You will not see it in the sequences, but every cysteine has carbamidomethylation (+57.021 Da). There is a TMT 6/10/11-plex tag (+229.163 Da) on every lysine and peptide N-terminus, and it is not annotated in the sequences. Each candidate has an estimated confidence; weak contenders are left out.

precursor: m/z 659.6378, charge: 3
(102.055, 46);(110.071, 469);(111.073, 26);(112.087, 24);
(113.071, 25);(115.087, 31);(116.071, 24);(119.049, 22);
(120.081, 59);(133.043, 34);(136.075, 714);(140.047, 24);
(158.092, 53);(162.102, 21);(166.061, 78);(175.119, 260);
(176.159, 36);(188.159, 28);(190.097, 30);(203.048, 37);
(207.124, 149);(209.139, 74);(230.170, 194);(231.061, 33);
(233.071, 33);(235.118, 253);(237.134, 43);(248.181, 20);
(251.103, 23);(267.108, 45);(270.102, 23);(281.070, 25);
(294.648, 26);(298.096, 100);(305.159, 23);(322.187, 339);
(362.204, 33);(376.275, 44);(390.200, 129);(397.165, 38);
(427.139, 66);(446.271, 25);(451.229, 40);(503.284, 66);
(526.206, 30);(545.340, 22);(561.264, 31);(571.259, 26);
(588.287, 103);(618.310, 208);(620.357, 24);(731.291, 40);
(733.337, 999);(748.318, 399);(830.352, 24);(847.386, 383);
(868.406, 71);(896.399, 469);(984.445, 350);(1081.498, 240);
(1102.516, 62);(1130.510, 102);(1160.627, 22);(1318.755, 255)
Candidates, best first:
#1 CLDDYPHVCHEFR (99%)
Precursor mass error: +2.2 ppm | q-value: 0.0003 | Protein: ShKT domain-containing protein (NEMVEDRAFT_v1g208550, A7S8T6) | Location: 151-163 | Organism: Nematostella vectensis | Precursor neutral mass: 1975.892 Da | Stretches of unproven order: none
Ion assignments: 733.337 b4 | 136.075 imm Y | 110.071 imm H | 896.399 b5 | 748.318 y5 | 847.386 y6 | 984.445 y7 | 322.187 y2 | 175.119 y1 | 235.118 int(PH) | 1081.498 y8 | 618.310 b3 | 230.170 cleaved tag | 207.124 int(PH-CO) | 390.200 b1 | 588.287 y4 | 1130.510 b7 | 298.096 int(CH) | 209.139 int(HV-CO) | 868.406 a5 | 503.284 b2 | 427.139 int(CHE) | 1102.516 a7 | 120.081 imm F | 158.092 y1-NH3 | 102.055 imm E | 267.108 int(HE) | 237.134 int(HV) | 731.291 y5-NH3 | 451.229 y3 | 397.165 int(HVC) | 133.043 imm C(cam) | 231.061 int(DD) | 362.204 a1 | 526.206 int(VCHE) | 111.073 imm H 13C | 294.648 y4^2+ | 571.259 y4-NH3 | 830.352 y6-NH3 | 112.087 imm R-NH3 | 270.102 int(CH-CO) | 305.159 y2-NH3

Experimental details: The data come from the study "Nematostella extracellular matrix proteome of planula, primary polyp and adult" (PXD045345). Source species: Nematostella vectensis. Recorded for this sample: material: decellularized mesoglea (extracellular matrix). The enzyme used for digestion was trypsin. MS used: Q Exactive.